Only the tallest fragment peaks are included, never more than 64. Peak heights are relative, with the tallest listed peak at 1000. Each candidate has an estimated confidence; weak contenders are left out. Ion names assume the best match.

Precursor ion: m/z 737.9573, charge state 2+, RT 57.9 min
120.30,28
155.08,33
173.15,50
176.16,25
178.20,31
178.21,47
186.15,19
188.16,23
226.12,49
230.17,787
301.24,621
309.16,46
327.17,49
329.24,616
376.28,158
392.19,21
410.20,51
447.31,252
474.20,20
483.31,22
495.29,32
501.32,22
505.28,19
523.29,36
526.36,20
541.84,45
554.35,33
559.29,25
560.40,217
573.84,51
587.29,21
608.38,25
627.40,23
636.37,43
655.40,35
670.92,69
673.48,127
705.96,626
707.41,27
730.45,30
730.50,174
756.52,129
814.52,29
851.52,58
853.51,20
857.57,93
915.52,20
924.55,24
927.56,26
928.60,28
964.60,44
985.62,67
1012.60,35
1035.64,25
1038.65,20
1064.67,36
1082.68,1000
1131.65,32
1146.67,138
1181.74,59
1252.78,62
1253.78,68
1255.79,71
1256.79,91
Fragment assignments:
- 376.28: y1+
- 447.31: y2+
- 560.40: y3+
- 673.48: y4+
- 1146.67: y9+
- 573.84: y9++
- 329.24: b1+
- 483.31: b3+
- 554.35: b4+
- 655.40: b5+
- 915.52: b7+
- 756.52: y5-CH4SO+
- 857.57: y6-CH4SO+
- 928.60: y7-CH4SO+
- 985.62: y8-CH4SO+
- 1082.68: y9-CH4SO+
- 541.84: y9-CH4SO++
- 851.52: b7-CH4SO+
- 964.60: b8-CH4SO+
- 1035.64: b9-CH4SO+
- 301.24: a1+
- 526.36: a4+
- 627.40: a5+
- 705.96: p-CH4SO++
- 226.12: PGA internal
- 327.17: PGAT internal
- 474.20: PGATM(+15.99) internal
- 587.29: PGATM(+15.99)L internal
- 230.17: cleaved tag
Peptide call: (+229.16)-VPGATM(+15.99)LLAK(+229.16) [near certain]
Elemental formula: C61[13C]8H121N13[15N]2O17S | Explained intensity: 79% | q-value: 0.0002 | From protein: Methylmalonate-semialdehyde/malonate-semialdehyde dehydrogenase [acylating], mitochondrial (Aldh6a1, Q9EQ20) | Neutral mass: 1473.900 Da | Order not shown by the fragments: P2-G3

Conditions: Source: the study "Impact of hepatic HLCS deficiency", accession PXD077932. Organism of origin: Mus musculus. The sample was digested using trypsin. Peptides were fragmented with HCD and the spectra were recorded on Orbitrap Fusion Lumos.